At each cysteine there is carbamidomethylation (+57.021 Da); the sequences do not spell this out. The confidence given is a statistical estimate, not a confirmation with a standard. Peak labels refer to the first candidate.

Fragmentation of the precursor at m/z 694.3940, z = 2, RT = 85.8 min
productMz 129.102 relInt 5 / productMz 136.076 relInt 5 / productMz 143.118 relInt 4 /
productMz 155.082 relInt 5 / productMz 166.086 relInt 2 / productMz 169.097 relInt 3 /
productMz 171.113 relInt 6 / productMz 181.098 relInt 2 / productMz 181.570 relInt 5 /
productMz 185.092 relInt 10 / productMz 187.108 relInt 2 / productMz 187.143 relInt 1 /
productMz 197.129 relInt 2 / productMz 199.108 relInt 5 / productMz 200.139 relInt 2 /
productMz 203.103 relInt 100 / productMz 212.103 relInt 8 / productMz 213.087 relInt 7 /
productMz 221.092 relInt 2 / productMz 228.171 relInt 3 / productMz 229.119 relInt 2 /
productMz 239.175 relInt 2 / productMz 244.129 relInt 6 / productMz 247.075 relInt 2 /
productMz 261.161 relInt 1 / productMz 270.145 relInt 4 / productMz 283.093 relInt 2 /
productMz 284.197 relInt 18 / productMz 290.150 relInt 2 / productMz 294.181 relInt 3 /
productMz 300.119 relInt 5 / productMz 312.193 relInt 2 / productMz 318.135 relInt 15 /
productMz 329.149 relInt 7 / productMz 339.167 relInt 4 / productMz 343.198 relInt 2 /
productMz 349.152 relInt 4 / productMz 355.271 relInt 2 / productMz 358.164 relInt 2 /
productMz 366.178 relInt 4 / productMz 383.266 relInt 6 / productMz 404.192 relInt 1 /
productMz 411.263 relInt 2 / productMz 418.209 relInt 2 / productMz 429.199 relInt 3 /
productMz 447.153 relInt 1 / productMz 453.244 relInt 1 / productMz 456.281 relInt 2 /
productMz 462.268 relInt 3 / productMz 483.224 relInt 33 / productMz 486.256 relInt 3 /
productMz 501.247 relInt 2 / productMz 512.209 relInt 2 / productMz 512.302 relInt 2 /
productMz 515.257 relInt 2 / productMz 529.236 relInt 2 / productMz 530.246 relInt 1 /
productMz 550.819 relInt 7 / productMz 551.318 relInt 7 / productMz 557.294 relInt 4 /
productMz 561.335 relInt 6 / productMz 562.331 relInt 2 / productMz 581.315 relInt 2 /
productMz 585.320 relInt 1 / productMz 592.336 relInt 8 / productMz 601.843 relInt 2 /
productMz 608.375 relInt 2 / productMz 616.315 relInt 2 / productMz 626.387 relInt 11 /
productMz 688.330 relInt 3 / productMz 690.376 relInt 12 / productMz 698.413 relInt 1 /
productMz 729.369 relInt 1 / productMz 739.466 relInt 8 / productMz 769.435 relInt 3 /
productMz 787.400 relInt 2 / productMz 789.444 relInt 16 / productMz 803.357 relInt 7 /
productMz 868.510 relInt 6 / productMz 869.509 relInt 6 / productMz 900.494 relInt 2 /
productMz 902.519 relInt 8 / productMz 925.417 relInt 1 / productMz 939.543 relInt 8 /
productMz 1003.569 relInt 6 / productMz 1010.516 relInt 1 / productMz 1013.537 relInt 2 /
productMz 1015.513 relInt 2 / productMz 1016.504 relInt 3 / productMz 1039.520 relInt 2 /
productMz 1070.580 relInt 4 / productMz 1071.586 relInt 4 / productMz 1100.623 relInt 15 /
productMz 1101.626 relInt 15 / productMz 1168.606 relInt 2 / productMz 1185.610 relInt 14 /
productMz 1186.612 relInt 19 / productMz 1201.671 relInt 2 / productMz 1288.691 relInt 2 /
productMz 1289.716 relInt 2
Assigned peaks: 462.268 y4, 561.335 y5 +V, 690.376 y6 +E, 789.444 y7 +V, 902.519 y8 +L, 1003.569 y9 +T, 1100.623 y10 +P, 550.819 y10²⁺, 1201.671 y11 +T, 1288.691 y12 +S, 187.108 b2 +VS, 486.256 b5 +TPT, 698.413 b7 +LV, 1013.537 b10 +EVS, 585.320 b11²⁺ +R, 592.336 y11-H2O²⁺, 169.097 b2-H2O, 270.145 b3-H2O, 551.318 y10²⁺ iso1, 1101.626 y10 iso1
Match: VSTPTLVEVSRSL - 0.99
Modified residues: none; Elemental formula: C60H106N16O21; Calculated monoisotopic mass: 1386.7718 Da; Bonds covered: 11 of 12; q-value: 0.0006; From protein: Albumin (ALB, P02769); Position in protein: 441-453; Protein's organism: Bos taurus; Termini: one end was not made by the enzyme

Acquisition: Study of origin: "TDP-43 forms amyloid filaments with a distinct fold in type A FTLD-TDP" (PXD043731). The sample comes from Homo sapiens. For digestion, chymotrypsin was used. The instrument in this experiment was Orbitrap Eclipse; ions were fragmented by HCD.